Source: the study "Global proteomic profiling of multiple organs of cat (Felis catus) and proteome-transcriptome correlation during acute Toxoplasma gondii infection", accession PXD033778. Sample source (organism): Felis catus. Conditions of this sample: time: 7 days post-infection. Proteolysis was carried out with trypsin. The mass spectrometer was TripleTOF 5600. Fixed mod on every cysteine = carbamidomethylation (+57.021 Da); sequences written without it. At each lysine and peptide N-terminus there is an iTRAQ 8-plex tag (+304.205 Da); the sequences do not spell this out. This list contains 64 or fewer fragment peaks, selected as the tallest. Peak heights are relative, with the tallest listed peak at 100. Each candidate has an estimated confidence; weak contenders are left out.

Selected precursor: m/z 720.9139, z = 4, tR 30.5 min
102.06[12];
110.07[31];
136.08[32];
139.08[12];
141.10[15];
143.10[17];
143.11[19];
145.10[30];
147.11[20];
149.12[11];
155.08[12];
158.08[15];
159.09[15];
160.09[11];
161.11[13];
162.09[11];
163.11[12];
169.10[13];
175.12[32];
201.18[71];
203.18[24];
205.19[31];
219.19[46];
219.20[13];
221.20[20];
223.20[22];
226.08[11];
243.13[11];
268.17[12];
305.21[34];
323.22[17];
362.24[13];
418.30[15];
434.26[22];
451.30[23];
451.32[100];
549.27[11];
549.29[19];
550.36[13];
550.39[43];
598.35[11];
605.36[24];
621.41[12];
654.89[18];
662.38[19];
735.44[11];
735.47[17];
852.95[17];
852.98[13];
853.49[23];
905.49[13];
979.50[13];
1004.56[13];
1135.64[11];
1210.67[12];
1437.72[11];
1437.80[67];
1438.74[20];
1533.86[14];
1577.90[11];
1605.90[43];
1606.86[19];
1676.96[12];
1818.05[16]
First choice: EDLDKVEPAVIEAQNAVK
ID confidence: very strong
Mods: only the fixed ones; Formula: C106[13C]21H214N31[15N]3O40; Theoretical neutral mass: 2879.6372 Da; Mass error: -3.7 ppm; Share of listed intensity explained: 31%; Protein: AAA+ ATPase domain-containing protein (DYNC1H1, A0ABI7XU61); Residues: 3280-3297
What each peak is:
- y1, 451.32
- y2, 550.39
- y4, 735.47
- b1, 434.26
- b3, 662.38
- b5^2, 605.36
- b6^2, 654.89
- b7, 1437.80
- b9, 1605.90
- b10^2, 852.98
- b11, 1818.05
- a9, 1577.90
- internal PAV, 268.17
- immonium E, 102.06